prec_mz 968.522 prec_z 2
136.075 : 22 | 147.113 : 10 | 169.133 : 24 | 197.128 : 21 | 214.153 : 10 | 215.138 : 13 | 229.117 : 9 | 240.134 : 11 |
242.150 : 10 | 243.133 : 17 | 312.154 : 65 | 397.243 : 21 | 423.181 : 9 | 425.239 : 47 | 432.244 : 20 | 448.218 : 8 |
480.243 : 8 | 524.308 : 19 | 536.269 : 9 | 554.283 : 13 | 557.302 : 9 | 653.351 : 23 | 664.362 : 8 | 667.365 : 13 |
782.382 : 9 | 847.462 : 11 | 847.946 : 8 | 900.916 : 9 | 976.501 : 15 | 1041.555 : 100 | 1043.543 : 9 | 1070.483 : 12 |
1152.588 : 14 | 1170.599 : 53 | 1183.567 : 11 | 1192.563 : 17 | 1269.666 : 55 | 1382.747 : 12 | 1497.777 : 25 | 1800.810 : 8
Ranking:
#1 IEPVDIVEPNDNEVLLK (0.90)
Calculated monoisotopic mass: 1935.0201 Da; Intensity explained: 69%; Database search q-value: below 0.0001; Source protein: Sorbitol dehydrogenase (A0A7M7Q3E8); Location: 18-34; Observed mass: 1935.029 Da; Stretches of unproven order: I1-E2, P3-V4, P9-L16
Peak assignments: 147.113 [y1]; 169.133 [int(PV-CO)]; 197.128 [int(PV)]; 215.138 [a2]; 229.117 [int(DI)]; 243.133 [b2]; 312.154 [int(PVD)]; 425.239 [int(PVDI)]; 524.308 [int(PVDIV)]; 536.269 [b5-H2O]; 554.283 [b5]; 653.351 [int(PVDIVE)]; 667.365 [b6]; 1041.555 [y9]; 1152.588 [y10-H2O]; 1170.599 [y10]; 1269.666 [y11]; 1382.747 [y12]; 1497.777 [y13]

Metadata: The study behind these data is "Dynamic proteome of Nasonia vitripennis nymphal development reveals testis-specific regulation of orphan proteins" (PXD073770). The sample was taken from Nasonia vitripennis. Digested with trypsin. Data were collected on Q Exactive HF.